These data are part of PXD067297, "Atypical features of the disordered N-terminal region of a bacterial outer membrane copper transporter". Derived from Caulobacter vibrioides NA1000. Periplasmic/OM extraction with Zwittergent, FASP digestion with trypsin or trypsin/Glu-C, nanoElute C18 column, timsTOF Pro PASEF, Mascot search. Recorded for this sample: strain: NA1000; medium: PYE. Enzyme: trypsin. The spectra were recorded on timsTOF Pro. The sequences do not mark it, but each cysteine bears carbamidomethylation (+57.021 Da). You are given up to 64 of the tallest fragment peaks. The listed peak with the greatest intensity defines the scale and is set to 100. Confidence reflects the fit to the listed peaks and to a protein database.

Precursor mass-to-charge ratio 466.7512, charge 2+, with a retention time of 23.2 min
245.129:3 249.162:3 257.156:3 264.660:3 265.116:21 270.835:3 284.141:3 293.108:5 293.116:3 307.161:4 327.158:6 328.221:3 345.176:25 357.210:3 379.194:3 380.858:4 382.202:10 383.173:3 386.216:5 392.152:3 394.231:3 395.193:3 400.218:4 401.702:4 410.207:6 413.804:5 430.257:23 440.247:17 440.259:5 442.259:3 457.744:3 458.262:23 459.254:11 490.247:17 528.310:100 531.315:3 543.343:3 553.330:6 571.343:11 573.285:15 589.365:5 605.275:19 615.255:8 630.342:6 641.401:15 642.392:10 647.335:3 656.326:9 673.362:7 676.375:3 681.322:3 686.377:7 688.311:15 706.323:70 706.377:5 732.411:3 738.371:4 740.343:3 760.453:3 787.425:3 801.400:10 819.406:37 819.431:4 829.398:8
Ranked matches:
1. ILTDKIDD | 0.99
Modifications: none
Calculated monoisotopic mass: 931.4862 Da
Mass error: +1.7 ppm
Matched intensity: 39%
Protein's organism: Caulobacter vibrioides
Matched peaks: 328.221 = b3, 345.176 = internal-TDK, 357.210 = internal-DKI, 410.207 = y7^2, 457.744 = p-H2O^2, 458.262 = internal-LTDK, 490.247 = y4, 553.330 = b5-H2O, 571.343 = b5, 605.275 = y5, 688.311 = y6-H2O, 706.323 = y6, 801.400 = y7-H2O, 819.406 = y7